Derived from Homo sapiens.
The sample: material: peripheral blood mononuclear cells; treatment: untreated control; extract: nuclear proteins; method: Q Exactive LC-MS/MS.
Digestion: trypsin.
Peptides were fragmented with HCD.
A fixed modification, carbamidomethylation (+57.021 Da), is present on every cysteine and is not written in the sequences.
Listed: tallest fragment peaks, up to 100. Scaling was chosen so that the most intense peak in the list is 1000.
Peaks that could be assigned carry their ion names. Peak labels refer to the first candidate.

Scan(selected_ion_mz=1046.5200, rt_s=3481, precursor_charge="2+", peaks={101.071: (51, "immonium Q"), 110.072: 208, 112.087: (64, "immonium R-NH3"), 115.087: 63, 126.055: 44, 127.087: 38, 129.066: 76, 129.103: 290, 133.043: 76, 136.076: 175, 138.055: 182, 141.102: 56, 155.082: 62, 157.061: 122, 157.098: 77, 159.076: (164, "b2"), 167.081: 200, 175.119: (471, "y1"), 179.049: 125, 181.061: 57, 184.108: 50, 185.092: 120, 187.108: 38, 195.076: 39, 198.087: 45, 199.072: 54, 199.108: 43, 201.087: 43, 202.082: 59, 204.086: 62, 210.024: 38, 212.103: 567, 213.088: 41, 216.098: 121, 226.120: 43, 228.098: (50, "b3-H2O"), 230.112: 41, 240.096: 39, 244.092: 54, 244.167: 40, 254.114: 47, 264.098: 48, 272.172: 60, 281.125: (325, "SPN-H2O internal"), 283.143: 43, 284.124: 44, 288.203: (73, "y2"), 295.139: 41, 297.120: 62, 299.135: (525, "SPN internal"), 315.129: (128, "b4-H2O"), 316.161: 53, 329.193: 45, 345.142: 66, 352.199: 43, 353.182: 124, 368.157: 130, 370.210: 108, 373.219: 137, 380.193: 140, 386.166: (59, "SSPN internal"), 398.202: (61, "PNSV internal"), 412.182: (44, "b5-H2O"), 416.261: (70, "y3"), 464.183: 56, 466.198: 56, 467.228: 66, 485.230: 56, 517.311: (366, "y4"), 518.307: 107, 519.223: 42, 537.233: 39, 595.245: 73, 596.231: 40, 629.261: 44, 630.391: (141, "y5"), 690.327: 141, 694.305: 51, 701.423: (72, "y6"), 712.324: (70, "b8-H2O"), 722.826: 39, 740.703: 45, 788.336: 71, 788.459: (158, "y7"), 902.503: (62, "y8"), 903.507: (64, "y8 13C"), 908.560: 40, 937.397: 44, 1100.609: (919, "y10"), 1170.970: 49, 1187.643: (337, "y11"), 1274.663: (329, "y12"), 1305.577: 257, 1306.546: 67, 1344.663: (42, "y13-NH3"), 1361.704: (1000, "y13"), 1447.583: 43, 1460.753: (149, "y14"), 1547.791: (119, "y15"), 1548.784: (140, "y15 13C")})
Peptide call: TGSSPNSVSSSPTNSAITQLR with an M+1 precursor
Conf.: good, 90%
Runners-up: none found
PTMs: none
Elemental formula: C84H143N27O35
Theoretical neutral mass: 2090.0240 Da
Cleavages seen: 15 of 20
Protein's organism: Homo sapiens
Neutral mass: 2091.025 Da (M+1 peak)